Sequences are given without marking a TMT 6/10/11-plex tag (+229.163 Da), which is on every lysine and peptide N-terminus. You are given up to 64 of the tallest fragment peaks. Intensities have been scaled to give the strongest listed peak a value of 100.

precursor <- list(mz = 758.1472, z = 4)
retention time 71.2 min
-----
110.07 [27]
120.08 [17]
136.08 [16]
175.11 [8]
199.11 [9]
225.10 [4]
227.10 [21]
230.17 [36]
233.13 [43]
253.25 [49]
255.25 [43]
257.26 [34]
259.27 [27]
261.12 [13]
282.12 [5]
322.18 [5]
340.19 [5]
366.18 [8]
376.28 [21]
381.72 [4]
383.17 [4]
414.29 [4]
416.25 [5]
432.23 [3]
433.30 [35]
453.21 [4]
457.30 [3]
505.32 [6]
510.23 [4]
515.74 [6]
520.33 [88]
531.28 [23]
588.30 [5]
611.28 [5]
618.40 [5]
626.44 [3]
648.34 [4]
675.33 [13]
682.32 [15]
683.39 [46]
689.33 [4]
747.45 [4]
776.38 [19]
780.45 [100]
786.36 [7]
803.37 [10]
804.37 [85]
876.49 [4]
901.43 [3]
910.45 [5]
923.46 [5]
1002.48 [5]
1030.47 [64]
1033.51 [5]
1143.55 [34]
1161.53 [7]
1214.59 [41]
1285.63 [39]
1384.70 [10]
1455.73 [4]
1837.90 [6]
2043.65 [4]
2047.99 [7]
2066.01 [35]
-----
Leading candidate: WDGSEPELAAVATGSHIDAIPYSGK, 0.99
Mods: only the fixed ones
Elemental formula: C130[13C]8H211N31[15N]2O43
Theoretical neutral mass: 3028.5548 Da
Precursor error: +1.6 ppm
Matched intensity: 77%
Bonds covered: 19 of 24
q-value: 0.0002
Fragment assignments:
- immonium H, 110.07
- immonium Y, 136.08
- int EP-28, 199.11
- int SH, 225.10
- int EP, 227.10
- tag ion, 230.17
- int PY-28, 233.13
- int PY, 261.12
- int GSH, 282.12
- int PEL-18, 322.18
- int PEL, 340.19
- int HID, 366.18
- y_1, 376.28
- y_5-18(2+), 381.72
- int TGSH, 383.17
- b_1, 416.25
- y_2, 433.30
- int SHID, 453.21
- y_3, 520.33
- b_2, 531.28
- b_3, 588.30
- b_4, 675.33
- y_4, 683.39
- a_5, 776.38
- y_5, 780.45
- b_5-18, 786.36
- b_5, 804.37
- b_6, 901.43
- b_16-18(2+), 910.45
- a_7, 1002.48
- b_7, 1030.47
- b_18(2+), 1033.51
- b_8, 1143.55
- b_9, 1214.59
- b_10, 1285.63
- b_11, 1384.70
- b_12, 1455.73
- b_16, 1837.90
- b_18-18, 2047.99
- b_18, 2066.01

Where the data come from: Origin (species): Lathyrus oleraceus subsp. oleraceus. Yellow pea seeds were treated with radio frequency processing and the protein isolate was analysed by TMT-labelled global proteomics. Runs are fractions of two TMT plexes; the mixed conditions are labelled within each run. The sample: material: seed protein isolate. The proteins were cleaved with trypsin. Instrument | Q Exactive.